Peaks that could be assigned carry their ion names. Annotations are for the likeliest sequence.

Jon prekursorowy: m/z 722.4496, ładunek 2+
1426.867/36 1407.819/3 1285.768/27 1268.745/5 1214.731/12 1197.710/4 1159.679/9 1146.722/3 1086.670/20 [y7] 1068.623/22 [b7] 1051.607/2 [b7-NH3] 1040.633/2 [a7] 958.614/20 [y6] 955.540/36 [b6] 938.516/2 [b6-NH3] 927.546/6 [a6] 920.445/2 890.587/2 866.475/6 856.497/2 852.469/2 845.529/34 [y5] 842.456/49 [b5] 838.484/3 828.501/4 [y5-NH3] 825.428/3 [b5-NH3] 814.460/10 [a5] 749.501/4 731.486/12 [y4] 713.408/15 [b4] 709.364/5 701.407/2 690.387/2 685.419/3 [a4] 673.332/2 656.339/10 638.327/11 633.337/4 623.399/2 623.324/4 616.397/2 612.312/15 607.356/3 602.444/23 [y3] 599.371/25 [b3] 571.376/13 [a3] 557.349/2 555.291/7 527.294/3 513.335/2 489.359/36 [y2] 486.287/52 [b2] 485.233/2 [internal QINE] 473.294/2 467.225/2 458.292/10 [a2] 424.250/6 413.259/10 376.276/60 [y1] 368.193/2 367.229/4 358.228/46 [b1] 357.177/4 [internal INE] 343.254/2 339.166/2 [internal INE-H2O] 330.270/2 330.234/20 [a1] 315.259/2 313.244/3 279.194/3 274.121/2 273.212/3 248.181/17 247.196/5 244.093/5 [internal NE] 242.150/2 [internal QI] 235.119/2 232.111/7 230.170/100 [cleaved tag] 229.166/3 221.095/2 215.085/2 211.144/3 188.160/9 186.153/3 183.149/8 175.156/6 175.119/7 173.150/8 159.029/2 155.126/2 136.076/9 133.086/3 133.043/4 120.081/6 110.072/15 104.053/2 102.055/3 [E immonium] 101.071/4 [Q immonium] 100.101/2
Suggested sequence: (tmt)-QQINEILK(tmt)
Conf.: secure
Elemental formula: C59[13C]8H116N14[15N]2O18 | Calculated mass: 1442.8863 Da | Share of listed intensity explained: 64% | Protein: Putative TrmH family tRNA/rRNA methyltransferase (SAV0531, Q99W72) | Residues: 34-41 | Organism: Staphylococcus aureus | Order not fixed by the main ion series: none

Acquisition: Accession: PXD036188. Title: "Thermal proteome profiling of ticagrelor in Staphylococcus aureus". organism=Staphylococcus aureus. Two-dimensional thermal proteome profiling (temperature and ticagrelor concentration) was used to find proteins whose stability or abundance changes when Staphylococcus aureus lysate or live cells are exposed to the antiplatelet drug ticagrelor. This was part of a study of drug combinations in Gram-positive bacteria, where ticagrelor synergised with cationic antibiotics. Sample conditions: tmt mix: ticagrelor doses and temperatures (2D thermal proteome profiling). Digest: trypsin. For these measurements the instrument was Q Exactive.